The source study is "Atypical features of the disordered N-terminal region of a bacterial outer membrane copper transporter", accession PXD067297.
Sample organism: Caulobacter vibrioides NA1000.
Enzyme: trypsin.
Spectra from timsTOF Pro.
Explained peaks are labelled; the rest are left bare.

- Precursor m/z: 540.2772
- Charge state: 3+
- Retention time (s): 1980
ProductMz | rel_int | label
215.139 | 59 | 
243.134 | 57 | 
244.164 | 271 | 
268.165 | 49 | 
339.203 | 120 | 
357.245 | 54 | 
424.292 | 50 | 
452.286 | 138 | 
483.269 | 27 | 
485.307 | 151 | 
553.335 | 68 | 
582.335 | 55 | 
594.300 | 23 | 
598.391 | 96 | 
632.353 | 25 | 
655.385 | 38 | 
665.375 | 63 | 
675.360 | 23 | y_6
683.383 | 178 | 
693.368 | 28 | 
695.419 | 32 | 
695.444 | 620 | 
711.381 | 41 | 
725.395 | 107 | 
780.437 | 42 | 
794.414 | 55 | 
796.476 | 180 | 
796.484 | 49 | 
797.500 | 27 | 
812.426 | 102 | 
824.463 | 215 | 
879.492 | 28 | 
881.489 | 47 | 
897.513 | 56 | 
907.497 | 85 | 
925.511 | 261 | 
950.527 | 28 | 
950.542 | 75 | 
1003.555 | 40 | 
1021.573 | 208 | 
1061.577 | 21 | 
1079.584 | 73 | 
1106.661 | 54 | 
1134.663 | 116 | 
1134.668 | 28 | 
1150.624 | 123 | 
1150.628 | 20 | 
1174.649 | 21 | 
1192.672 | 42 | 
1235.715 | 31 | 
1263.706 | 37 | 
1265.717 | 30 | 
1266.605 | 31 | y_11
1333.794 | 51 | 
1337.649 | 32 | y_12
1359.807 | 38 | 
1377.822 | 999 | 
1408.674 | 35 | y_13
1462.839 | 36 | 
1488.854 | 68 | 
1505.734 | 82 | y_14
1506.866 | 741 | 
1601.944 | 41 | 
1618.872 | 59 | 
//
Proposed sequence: IPAANC(cam)GLFGMKPSR
Chance of being right: 0.90
PTMs: carbamidomethylation on C6 | Mass error: -1.3 ppm | Backbone bonds with an ion: 5 of 14 | Source protein: Amidase family protein (CCNA_01384, A0A0H3C7T1) | Protein positions: 205-219 | Species: Caulobacter vibrioides
Probable second peptide in the scan: IEGARPTVTPLGAIPK, charge 3, m/z 540.65; its peaks: b_2 243.134, y_2 244.164, y_5 485.307, y_6 598.391, y_7 695.444, b_7 725.395, b_8 824.463, b_9 925.511, b_12 1192.672, b_13 1263.706, y_14 1377.822, y_15 1506.866